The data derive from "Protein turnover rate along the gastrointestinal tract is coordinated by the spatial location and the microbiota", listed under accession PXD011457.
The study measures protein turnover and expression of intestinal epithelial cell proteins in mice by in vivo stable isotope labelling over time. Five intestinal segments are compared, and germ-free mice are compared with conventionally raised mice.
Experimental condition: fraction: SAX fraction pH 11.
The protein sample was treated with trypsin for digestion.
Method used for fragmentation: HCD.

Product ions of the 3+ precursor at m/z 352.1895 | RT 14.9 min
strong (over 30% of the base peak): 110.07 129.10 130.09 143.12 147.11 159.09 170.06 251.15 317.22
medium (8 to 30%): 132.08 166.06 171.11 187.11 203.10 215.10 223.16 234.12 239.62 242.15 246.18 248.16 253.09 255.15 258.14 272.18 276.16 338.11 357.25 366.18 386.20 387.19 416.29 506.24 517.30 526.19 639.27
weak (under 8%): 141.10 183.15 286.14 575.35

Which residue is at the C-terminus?
Lysine, written K.

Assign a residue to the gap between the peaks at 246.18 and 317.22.
Measured gap 71.04 versus residue mass 71.04: a match to alanine (A).

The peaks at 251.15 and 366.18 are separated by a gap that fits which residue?
The spacing comes out at 115.03. That corresponds to aspartate (D), residue mass 115.03.

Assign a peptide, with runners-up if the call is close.
LHDGTDVAVK, firm, 99%

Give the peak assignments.
imm. H	110.07
y1-H2O	129.10
y1-NH3	130.09
internal VA-CO	143.12
y1	147.11
internal VA	171.11
internal DV-CO	187.11
internal DV	215.10
a2	223.16
y2	246.18
b2	251.15
internal HD	253.09
internal DVA	286.14
y3	317.22
b3	366.18
internal TDVA	387.19
y4	416.29
b5-H2O	506.24
b6	639.27

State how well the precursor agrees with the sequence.
The deviation from the calculated m/z of 352.1891 is +1.1 ppm.

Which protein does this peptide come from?
Uncharacterized aarF domain-containing protein kinase 5 (Adck5, Q80V03), residues 219 to 228.

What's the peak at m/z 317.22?
Ion: y3. m/z: 317.22. Corresponds to the last 3 residues (AVK), charge 1+.

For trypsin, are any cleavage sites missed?
The peptide contains none.